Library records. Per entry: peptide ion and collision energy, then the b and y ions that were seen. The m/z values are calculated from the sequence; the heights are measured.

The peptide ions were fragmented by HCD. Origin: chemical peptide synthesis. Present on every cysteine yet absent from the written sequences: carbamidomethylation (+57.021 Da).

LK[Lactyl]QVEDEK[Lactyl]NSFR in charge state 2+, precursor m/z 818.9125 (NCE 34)
[
m=175.119;h=16 [y1+]
m=314.207;h=69 [b2+]
m=322.187;h=6 [y2+]
m=409.219;h=11 [y3+]
m=442.266;h=33 [b3+]
m=523.262;h=14 [y4+]
m=541.334;h=4 [b4+]
m=723.378;h=22 [y5+]
m=852.421;h=40 [y6+]
m=967.448;h=41 [y7+]
m=1096.491;h=84 [y8+]
m=1195.559;h=82 [y9+]
m=1323.618;h=100 [y10+]
m=1523.734;h=2 [y11+]
]

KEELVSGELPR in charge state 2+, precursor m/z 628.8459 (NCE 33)
[
m=175.119;h=19 [y1+]
m=258.145;h=25 [b2+]
m=272.172;h=11 [y2+]
m=385.256;h=16 [y3+]
m=387.187;h=13 [b3+]
m=500.271;h=12 [b4+]
m=500.277;h=12 [y9++]
m=514.298;h=3 [y4+]
m=571.320;h=18 [y5+]
m=599.340;h=13 [b5+]
m=658.352;h=100 [y6+]
m=686.372;h=3 [b6+]
m=757.420;h=75 [y7+]
m=870.504;h=50 [y8+]
m=872.436;h=3 [b8+]
m=985.520;h=3 [b9+]
m=999.547;h=87 [y9+]
m=1128.589;h=81 [y10+]
]

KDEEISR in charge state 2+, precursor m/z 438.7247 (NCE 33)
[
m=175.119;h=100 [y1+]
m=244.129;h=4 [b2+]
m=262.151;h=24 [y2+]
m=375.235;h=25 [y3+]
m=504.278;h=5 [y4+]
]

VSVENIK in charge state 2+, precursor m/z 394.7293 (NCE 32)
[
m=147.113;h=9 [y1+]
m=187.108;h=27 [b2+]
m=260.197;h=6 [y2+]
m=286.176;h=1 [b3+]
m=301.679;h=3 [y5++]
m=345.195;h=2 [y6++]
m=374.240;h=12 [y3+]
m=415.219;h=1 [b4+]
m=503.282;h=18 [y4+]
m=602.351;h=50 [y5+]
m=642.346;h=1 [b6+]
m=689.383;h=100 [y6+]
]

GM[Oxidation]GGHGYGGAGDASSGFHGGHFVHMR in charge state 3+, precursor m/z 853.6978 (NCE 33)
[
m=175.119;h=61 [y1+]
m=306.159;h=12 [y2+]
m=443.218;h=32 [y3+]
m=456.166;h=12 [b5+]
m=470.732;h=15 [y8++]
m=539.262;h=43 [y9++]
m=542.287;h=13 [y4+]
m=689.355;h=21 [y5+]
m=763.857;h=29 [y14++]
m=821.371;h=17 [y15++]
m=826.414;h=28 [y6+]
m=849.881;h=17 [y16++]
m=883.436;h=34 [y7+]
m=940.457;h=100 [y8+]
m=942.421;h=36 [y19++]
m=1023.953;h=23 [y20++]
m=1033.379;h=25 [b12+]
m=1052.464;h=83 [y21++]
m=1077.516;h=35 [y9+]
]